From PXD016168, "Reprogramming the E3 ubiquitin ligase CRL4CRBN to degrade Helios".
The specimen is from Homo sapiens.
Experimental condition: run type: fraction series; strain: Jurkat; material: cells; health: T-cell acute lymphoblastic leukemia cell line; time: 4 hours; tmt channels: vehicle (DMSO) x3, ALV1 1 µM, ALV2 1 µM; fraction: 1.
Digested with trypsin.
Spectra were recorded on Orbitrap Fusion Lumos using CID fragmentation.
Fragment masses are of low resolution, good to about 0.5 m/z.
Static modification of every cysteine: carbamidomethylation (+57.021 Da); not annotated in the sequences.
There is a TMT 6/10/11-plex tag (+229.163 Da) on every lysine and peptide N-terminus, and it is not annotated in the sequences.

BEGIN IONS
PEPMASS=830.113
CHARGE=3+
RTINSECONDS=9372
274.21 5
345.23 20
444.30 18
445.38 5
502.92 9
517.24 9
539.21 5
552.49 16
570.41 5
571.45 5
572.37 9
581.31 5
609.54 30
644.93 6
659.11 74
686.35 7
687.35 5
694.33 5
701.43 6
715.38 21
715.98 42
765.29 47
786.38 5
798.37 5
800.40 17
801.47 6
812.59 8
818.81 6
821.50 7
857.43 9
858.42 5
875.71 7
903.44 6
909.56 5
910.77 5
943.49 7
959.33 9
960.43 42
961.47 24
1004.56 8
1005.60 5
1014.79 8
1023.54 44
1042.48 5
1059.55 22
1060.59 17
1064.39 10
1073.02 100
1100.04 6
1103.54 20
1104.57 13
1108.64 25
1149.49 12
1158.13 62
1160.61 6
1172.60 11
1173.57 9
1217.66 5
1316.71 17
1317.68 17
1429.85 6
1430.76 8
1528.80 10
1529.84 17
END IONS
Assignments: 274.21 y2, 345.23 y3, 444.30 y4, 572.37 y5, 686.35 y6, 800.40 y7, 960.43 y8, 1059.55 y9, 1172.60 y10, 857.43 b6, 1004.56 b7, 502.92 b7(2+), 1103.54 b8, 552.49 b8(2+), 1160.61 b9, 1217.66 b10, 609.54 b10(2+), 1316.71 b11, 659.11 b11(2+), 1429.85 b12, 715.38 b12(2+), 1528.80 b13, 765.29 b13(2+), 959.33 b16(2+), 1073.02 b18(2+), 943.49 y8-17, 1042.48 y9-17, 445.38 y4 13C, 801.47 y7 13C, 858.42 b6 13C, 961.47 y8 13C, 1005.60 b7 13C, 1060.59 y9 13C, 1104.57 b8 13C, 1173.57 y10 13C, 1317.68 b11 13C
Top hit: EGIQAEFVGGVLVCNNQVAVR, 99%
Mods: only the fixed ones; Molecular formula: C105[13C]4H179N30[15N]O33S; Calculated monoisotopic mass: 2487.3107 Da; Protein match: Cleavage and polyadenylation specificity factor subunit 2 (CPSF2, Q9P2I0); Residues: 731-751; Taxon: Homo sapiens; Measured neutral mass: 2487.317 Da; Order not shown by the fragments: E1-E6, V20-R21